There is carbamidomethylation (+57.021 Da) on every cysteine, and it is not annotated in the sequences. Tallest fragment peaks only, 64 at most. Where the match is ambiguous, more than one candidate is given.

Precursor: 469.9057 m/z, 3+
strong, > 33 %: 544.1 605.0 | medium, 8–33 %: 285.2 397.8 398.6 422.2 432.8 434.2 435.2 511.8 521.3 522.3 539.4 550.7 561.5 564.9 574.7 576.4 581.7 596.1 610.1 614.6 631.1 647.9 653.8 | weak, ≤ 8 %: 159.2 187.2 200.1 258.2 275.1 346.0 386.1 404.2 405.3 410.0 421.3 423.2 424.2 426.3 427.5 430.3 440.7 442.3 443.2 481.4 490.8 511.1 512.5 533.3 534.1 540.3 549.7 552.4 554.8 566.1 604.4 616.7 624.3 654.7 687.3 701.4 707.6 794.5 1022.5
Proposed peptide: AKSVLDSWVHHE
Reliability: firm, 99%
PTMs: none | Molecular formula: C63H94N18O19 | Intensity explained: 42% | Bonds covered: 9 of 11 | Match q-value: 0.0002 | Protein: ATP synthase subunit 4, mitochondrial (atp4, O94373) | Taxon: Schizosaccharomyces pombe | Precursor neutral mass: 1406.695 Da
Peaks accounted for: 159.2 Imm-W | 200.1 b2 | 285.2 y2 | 397.8 y6^2 | 404.2 y3-H2O | 422.2 y3 | 423.2 y3+i | 435.2 b8-H2O^2 | 481.4 b5-H2O | 511.8 y8^2 | 521.3 y4 | 561.5 y9^2 | 596.1 y10-H2O^2 | 605.0 y10^2 | 614.6 b6 | 631.1 b11^2 | 701.4 b7 | 707.6 y5 | 794.5 y6 | 1022.5 y8

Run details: Organism(s): Schizosaccharomyces pombe OY26. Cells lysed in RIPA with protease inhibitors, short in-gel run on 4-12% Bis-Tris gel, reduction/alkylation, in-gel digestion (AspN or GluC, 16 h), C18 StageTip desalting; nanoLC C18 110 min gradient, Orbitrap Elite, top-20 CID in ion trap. Experimental condition: strain: oy26; material: whole cell lysate; extract: in-gel digest with GluC. Proteins were subjected to digestion with Glu-C. The peptide ions were fragmented by CID; the mass spectrometer was LTQ Orbitrap Elite. Fragments were measured at unit resolution, so match them within 0.5 m/z.